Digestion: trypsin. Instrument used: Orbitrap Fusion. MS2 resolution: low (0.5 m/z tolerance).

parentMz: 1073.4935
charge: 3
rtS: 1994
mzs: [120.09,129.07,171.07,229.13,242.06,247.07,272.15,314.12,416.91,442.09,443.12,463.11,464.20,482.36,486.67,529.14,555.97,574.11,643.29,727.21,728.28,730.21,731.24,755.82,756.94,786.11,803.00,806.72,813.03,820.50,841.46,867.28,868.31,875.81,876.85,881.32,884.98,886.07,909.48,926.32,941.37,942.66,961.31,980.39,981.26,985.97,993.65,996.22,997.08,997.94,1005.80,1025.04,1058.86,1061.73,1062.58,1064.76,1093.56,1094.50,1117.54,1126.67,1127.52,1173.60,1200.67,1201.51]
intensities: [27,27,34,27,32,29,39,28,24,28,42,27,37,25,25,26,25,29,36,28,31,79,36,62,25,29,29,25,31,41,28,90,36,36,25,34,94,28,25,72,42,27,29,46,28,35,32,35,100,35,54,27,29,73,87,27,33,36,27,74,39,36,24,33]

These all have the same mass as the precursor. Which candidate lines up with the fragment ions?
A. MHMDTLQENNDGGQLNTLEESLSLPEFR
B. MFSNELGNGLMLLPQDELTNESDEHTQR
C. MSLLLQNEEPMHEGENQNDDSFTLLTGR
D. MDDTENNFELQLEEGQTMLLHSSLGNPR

Option D, MDDTENNFELQLEEGQTMLLHSSLGNPR.

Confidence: firm, 99%
Fragment annotation:
imm. F: 120.09
b2: 247.07
y2: 272.15
y4: 443.12
b4: 463.11
b5-H2O: 574.11
y6: 643.29
y13 2+: 727.21
y7: 730.21
y7 M+1: 731.24
y14 2+: 755.82
b7-NH3: 803.00
y15 2+: 820.50
y8: 867.28
y8 M+1: 868.31
y16 2+: 884.98
y17 2+: 941.37
y9: 980.39
y9 M+1: 981.26
y18 2+: 1005.80
y19 2+: 1061.73
y10: 1093.56
y20-H2O 2+: 1117.54
y20 2+: 1126.67